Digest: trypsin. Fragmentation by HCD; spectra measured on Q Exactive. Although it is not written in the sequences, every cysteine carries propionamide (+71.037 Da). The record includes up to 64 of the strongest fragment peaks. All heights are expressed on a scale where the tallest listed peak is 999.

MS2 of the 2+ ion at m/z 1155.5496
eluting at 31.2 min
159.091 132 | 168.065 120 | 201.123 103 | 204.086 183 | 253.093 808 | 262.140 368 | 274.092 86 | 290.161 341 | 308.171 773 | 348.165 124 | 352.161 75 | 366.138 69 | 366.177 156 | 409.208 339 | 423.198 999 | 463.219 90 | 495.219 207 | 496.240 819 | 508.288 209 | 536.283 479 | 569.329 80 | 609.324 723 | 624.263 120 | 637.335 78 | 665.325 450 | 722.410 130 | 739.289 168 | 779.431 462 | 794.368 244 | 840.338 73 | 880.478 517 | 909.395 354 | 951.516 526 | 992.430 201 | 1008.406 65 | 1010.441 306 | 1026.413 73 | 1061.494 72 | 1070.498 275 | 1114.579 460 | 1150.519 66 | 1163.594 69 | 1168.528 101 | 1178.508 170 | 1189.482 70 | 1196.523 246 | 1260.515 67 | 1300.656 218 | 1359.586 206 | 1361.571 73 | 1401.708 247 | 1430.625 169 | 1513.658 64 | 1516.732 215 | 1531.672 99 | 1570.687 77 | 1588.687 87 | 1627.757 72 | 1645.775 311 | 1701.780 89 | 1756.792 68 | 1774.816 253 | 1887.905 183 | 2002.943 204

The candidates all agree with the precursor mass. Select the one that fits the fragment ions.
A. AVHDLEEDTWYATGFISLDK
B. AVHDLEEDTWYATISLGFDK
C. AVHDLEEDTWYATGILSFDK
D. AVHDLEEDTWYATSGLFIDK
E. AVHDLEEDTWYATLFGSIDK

C. b and y ion matches: 26 for A, 25 for B, 30 for C, 24 for D and 24 for E.

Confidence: 99%
Peak annotations: 159.091 is imm W; 201.123 is int(LS); 253.093 is int(HD); 262.140 is y2; 290.161 is b3-H2O; 308.171 is b3; 352.161 is int(VHD); 366.177 is int(HDL); 409.208 is y3; 423.198 is b4; 463.219 is int(LSFD); 495.219 is int(HDLE); 496.240 is y4; 508.288 is a5; 536.283 is b5; 609.324 is y5; 637.335 is a6; 665.325 is b6; 722.410 is y6; 779.431 is y7; 794.368 is b7; 880.478 is y8; 909.395 is b8; 951.516 is y9; 992.430 is b9-H2O; 1010.441 is b9; 1061.494 is y18-H2O^2; 1070.498 is y18^2; 1114.579 is y10; 1168.528 is a10; 1178.508 is b10-H2O; 1196.523 is b10; 1300.656 is y11; 1359.586 is b11; 1401.708 is y12; 1430.625 is b12; 1513.658 is b13-H2O; 1516.732 is y13; 1531.672 is b13; 1570.687 is b14-H2O; 1588.687 is b14; 1627.757 is y14-H2O; 1645.775 is y14; 1701.780 is b15; 1756.792 is y15-H2O; 1774.816 is y15; 1887.905 is y16; 2002.943 is y17